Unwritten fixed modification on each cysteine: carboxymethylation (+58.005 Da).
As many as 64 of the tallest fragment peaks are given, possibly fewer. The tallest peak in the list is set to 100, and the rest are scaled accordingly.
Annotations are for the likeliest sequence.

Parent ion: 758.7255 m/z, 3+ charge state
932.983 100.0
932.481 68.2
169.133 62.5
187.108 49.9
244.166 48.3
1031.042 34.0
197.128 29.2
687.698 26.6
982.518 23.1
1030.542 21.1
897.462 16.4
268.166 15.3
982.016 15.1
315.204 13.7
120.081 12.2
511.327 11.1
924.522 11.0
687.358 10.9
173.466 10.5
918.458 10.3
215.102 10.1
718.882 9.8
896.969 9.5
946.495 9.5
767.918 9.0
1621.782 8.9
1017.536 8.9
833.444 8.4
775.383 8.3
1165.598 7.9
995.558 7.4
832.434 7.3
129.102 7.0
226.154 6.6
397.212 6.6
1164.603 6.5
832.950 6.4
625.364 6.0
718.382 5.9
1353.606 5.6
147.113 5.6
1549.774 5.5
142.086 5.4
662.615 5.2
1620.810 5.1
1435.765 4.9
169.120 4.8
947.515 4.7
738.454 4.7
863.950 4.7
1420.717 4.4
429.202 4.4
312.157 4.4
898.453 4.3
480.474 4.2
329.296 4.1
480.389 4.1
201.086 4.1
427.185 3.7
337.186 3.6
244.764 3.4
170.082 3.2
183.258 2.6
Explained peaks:
* 147.113 = y1
* 244.166 = y2
* 315.204 = y3
* 511.327 = y5
* 625.364 = y6
* 738.454 = y7
* 946.495 = y9
* 1017.536 = y10
* 1164.603 = y11
* 1435.765 = y14
* 718.382 = y14²⁺
* 767.918 = y15²⁺
* 832.434 = y16²⁺
* 896.969 = y17²⁺
* 932.481 = y18²⁺
* 982.016 = y19²⁺
* 1030.542 = y20²⁺
* 215.102 = b2
* 312.157 = b3
* 129.102 = y1-H2O
* 226.154 = y2-H2O
* 187.108 = a2
* 268.166 = int. PVA
* 397.212 = int. PVAE
* 429.202 = int. VAEE
* 120.081 = imm. F
* 718.882 = y14²⁺ iso1
* 932.983 = y18²⁺ iso1
* 982.518 = y19²⁺ iso1
* 1031.042 = y20²⁺ iso1
* 1165.598 = y11 iso1
Peptide call: DVPVAEEVSALFAGELNPVAPK plus a sodium ion in place of a proton (+21.982 Da), site not determined
How sure: 90%
Source protein: AP-3 complex subunit delta-1 (AP3D1, O14617); Measured neutral mass: 2273.155 Da

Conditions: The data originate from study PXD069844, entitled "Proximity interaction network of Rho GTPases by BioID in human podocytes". The sample comes from Homo sapiens. Sample details: material: immortalized podocytes, streptavidin pulldown. Protein cleavage by trypsin. Spectra were acquired on Orbitrap Fusion.